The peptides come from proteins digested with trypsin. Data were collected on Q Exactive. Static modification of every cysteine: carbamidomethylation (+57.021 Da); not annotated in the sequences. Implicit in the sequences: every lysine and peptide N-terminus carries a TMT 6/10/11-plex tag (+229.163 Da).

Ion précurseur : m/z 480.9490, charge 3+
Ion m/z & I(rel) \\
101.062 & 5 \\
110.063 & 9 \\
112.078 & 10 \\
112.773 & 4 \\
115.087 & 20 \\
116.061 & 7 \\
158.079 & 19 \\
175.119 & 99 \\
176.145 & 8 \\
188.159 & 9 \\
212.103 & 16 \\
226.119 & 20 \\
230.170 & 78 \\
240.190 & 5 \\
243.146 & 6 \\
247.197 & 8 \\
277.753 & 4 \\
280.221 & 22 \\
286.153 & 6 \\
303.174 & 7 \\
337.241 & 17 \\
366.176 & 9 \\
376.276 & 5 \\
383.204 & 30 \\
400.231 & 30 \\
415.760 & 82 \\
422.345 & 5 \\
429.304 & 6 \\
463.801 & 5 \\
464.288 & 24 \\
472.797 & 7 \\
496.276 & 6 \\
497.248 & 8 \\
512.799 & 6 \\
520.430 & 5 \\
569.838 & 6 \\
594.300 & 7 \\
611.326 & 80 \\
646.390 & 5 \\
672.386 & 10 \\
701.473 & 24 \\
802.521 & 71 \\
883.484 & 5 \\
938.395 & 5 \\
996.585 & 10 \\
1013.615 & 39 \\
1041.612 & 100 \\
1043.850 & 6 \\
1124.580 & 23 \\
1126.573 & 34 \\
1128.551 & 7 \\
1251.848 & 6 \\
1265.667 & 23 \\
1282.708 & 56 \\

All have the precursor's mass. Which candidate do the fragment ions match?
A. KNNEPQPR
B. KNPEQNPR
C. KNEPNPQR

Answer: C, KNEPNPQR.

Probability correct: 99%
Fragment assignments:
175.119 y1+
212.103 internal PN
226.119 internal PQ
230.170 whole tag
286.153 y2-NH3+
303.174 y2+
383.204 y3-NH3+
400.231 y3+
415.760 b3++
464.288 b4++
497.248 y4-NH3+
512.799 b5-NH3++
569.838 b6++
594.300 y5-NH3+
611.326 y5+
701.473 b2+
802.521 a3+
1013.615 a5+
1041.612 b5+